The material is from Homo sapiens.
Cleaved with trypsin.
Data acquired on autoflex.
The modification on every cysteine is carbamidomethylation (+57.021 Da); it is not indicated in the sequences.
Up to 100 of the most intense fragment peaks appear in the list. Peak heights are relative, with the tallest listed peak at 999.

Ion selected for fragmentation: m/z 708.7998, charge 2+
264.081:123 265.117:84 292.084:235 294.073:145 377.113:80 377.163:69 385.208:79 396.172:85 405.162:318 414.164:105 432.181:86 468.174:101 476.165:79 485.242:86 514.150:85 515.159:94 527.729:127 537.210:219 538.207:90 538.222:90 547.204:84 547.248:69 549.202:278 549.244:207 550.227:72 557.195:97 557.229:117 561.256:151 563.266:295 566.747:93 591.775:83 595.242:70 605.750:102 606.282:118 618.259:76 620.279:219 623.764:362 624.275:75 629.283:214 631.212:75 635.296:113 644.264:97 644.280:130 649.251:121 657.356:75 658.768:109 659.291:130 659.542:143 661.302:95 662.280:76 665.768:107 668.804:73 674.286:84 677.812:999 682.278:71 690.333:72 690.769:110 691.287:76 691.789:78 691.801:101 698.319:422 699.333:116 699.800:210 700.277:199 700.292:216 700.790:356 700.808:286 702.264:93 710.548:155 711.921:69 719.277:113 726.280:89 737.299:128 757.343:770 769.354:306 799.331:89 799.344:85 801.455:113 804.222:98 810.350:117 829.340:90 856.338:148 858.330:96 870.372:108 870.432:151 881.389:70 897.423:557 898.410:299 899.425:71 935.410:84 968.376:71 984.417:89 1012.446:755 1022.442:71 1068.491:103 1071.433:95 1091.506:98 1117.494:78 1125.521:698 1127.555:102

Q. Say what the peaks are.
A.
mz,ion
264.081,a2
292.084,b2
377.163,a3
405.162,b3
557.229,b9^2+
561.256,y4
563.266,y9^2+
620.279,y10-NH3^2+
631.212,b5-NH3
691.287,a6
698.319,y5
699.800,parent-H2O^2+
700.292,parent-NH3^2+
700.790,parent-NH3^2+ M+1
702.264,b6-NH3
719.277,b6
769.354,y6
856.338,b7
897.423,y7
984.417,b8
1012.446,y8
1125.521,y9

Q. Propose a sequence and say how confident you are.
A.
1) CMIDQAHQEER (0.99)

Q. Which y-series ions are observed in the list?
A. y4, y5, y6, y7, y8 and y9.

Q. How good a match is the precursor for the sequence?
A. The theoretical m/z is 708.8034, which gives an error of -5.0 ppm.